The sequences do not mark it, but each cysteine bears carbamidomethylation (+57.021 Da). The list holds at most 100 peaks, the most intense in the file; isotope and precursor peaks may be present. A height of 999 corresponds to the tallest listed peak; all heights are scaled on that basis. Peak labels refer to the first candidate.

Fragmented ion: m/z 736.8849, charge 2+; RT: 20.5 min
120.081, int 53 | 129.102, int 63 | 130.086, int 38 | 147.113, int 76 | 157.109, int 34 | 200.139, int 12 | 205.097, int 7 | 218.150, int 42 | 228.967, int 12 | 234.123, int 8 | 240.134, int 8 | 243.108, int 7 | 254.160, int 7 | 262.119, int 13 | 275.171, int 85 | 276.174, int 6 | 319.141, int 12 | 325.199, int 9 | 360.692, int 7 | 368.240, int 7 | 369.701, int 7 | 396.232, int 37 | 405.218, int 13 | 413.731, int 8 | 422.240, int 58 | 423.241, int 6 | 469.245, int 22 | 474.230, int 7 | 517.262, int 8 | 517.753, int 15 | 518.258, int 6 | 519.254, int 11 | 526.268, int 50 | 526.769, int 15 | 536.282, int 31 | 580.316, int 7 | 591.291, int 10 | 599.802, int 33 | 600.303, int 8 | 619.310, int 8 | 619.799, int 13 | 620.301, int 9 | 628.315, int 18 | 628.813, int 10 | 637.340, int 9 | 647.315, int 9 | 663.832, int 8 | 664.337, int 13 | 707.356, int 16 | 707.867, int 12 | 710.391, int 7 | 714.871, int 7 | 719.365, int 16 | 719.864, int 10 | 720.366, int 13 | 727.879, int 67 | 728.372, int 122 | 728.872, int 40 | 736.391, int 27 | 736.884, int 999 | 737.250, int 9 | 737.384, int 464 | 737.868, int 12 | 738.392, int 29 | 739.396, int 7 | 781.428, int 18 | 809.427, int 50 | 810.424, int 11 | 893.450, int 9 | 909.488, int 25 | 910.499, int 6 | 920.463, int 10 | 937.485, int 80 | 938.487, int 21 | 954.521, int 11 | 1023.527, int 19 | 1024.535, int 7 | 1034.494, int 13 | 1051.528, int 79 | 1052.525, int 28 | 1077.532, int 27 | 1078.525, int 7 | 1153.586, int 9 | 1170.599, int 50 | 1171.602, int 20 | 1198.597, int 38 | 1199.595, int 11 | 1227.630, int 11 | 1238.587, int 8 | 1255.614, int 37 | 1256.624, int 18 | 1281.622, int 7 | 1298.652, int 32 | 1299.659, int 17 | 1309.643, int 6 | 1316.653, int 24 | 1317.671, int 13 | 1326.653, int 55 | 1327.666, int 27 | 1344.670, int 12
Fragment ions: 147.113 (y1+ +K), 218.150 (y2+ +A), 275.171 (y3+ +G), 422.240 (y4+ +F), 536.282 (y5+ +N), 664.337 (y6+ +Q), 893.450 (y9+ +GTA), 1077.532 (y11+ +PS), 1316.653 (y14+ +PAA), 254.160 (b2+ +RP), 325.199 (b3+ +A), 396.232 (b4+ +A), 580.316 (b6+ +PS), 637.340 (b7+ +G), 369.701 (b8++ +T), 809.427 (b9+ +A), 405.218 (b9++), 937.485 (b10+ +Q), 469.245 (b10++), 1051.528 (b11+ +N), 526.268 (b11++), 1198.597 (b12+ +F), 599.802 (b12++), 1255.614 (b13+ +G), 628.315 (b13++), 1326.653 (b14+ +A), 663.832 (b14++), 129.102 (y1-H2O+), 130.086 (y1-NH3+), 200.139 (y2-H2O+), 519.254 (y5-NH3+), 647.315 (y6-NH3+), 1298.652 (y14-H2O+), 360.692 (b8-H2O++), 920.463 (b10-NH3+), 1034.494 (b11-NH3+), 517.262 (b11-H2O++), 517.753 (b11-NH3++), 591.291 (b12-NH3++), 1238.587 (b13-NH3+), 619.310 (b13-H2O++), 619.799 (b13-NH3++), 368.240 (a4+), 781.428 (a9+), 909.488 (a10+), 1023.527 (a11+), 1170.599 (a12+), 1227.630 (a13+), 727.879 (precursor-H2O++), 728.372 (precursor-NH3++), 736.884 (precursor++), 205.097 (int. FG), 234.123 (int. NF-CO), 240.134 (int. PAA), 243.108 (int. QN), 262.119 (int. NF), 319.141 (int. NFG), 120.081 (immonium F), 276.174 (y3+ M+1), 423.241 (y4+ M+1), 518.258 (b11-NH3++ M+1), 526.769 (b11++ M+1), 600.303 (b12++ M+1), 620.301 (b13-NH3++ M+1), 628.813 (b13++ M+1), 728.872 (precursor-NH3++ M+1), 737.384 (precursor++ M+1), 810.424 (b9+ M+1), 910.499 (a10+ M+1), 938.487 (b10+ M+1), 1024.535 (a11+ M+1), 1052.525 (b11+ M+1), 1078.525 (y11+ M+1), 1171.602 (a12+ M+1), 1199.595 (b12+ M+1), 1256.624 (b13+ M+1), 1299.659 (y14-H2O+ M+1), 1327.666 (b14+ M+1)
Call: RPAAPSGTAQNFGAK (very strong, 99%)
Calculated monoisotopic mass: 1471.7532 Da
Intensity explained: 92%
Bond coverage: 13 of 14
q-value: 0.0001
Residues the ladder does not order: P5-S6

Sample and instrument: Digestion enzyme: trypsin. Recorded with HCD fragmentation (instrument: Orbitrap Exploris 480).